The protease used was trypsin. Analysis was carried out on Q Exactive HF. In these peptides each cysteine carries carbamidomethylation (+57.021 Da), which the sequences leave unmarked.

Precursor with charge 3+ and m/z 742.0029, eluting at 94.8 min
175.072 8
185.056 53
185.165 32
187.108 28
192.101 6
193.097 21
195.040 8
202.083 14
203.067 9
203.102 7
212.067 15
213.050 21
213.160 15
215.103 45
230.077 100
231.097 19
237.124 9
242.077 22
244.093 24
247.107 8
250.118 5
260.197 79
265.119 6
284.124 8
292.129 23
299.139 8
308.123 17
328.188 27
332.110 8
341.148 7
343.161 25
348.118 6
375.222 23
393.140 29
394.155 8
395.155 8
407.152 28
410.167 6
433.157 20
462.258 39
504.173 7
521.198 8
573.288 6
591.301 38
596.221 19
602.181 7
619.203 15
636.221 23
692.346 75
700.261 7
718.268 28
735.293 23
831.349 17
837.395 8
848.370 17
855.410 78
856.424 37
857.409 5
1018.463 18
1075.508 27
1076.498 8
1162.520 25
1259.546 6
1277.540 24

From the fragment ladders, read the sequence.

Precursor neutral mass is 2222.987 Da (m/z 742.0029, charge state 3+).

y series from the C-terminal end, starting value H2O + H+ (19.018):
y2 260.197: +241.179 = possibly K + L/I
y3 375.222: +115.025 = D
y4 462.258: +87.036 = S
y5 591.301: +129.043 = E
y6 692.346: +101.045 = T
y7 855.410: +163.064 = Y
y8 1018.463: +163.053 = Y
y10 1162.520: +144.057 = possibly G + S
y11 1277.540: +115.020 = D
Beyond the last y ion, up to the whole peptide (MH+): 946.45 = a gap, not read here

Beginning at a proton (1.007), read the b ions from the N-terminus:
b2 230.077: +229.070 = possibly D + N
b3 393.140: +163.063 = Y
b4 521.198: +128.058 = Q
b5 636.221: +115.023 = D
b6 735.293: +99.072 = V
b7 848.370: +113.077 = L/I

Joining the ladders at b 848.370 and y 1277.540: 99.09 = V

Result: [229.070]YQDVLVD[144.057]YYTESD[241.179], incomplete where a mass is shown. Read L as L or I.

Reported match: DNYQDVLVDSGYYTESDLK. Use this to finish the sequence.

229.070: DN, 229.070 by calculation
144.057: SG, 144.053 by calculation
241.179: LK, 241.179 by calculation
Peptide mass: 2222.986 Da (calculated).

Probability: 99%
Peaks accounted for: [(230.077, "b2"), (260.197, "y2"), (855.410, "y7"), (692.346, "y6"), (185.056, "int(DS-H2O)"), (215.103, "int(DV)"), (462.258, "y4"), (591.301, "y5"), (185.165, "int(VL-CO)"), (393.140, "b3"), (187.108, "int(DV-CO)"), (718.268, "b6-NH3"), (1075.508, "y9"), (328.188, "int(DVL)"), (1162.520, "y10"), (343.161, "int(QDV)"), (1277.540, "y11"), (244.093, "int(QD)"), (292.129, "int(YQ)"), (735.293, "b6"), (375.222, "y3"), (636.221, "b5"), (213.050, "b2-NH3"), (433.157, "int(TESD)"), (231.097, "int(TE)"), (1018.463, "y8"), (831.349, "b7-NH3"), (308.123, "int(SGY)"), (848.370, "b7"), (213.160, "int(VL)"), (619.203, "b5-NH3"), (212.067, "b2-H2O"), (202.083, "a2"), (203.067, "int(DS)"), (237.124, "int(YT-CO)"), (247.107, "int(YT-H2O)"), (175.072, "int(DS-CO)"), (837.395, "y7-H2O"), (332.110, "int(ESD)"), (521.198, "b4"), (504.173, "b4-NH3"), (203.102, "int(TE-CO)"), (573.288, "y5-H2O"), (265.119, "int(YT)"), (1259.546, "y11-H2O")]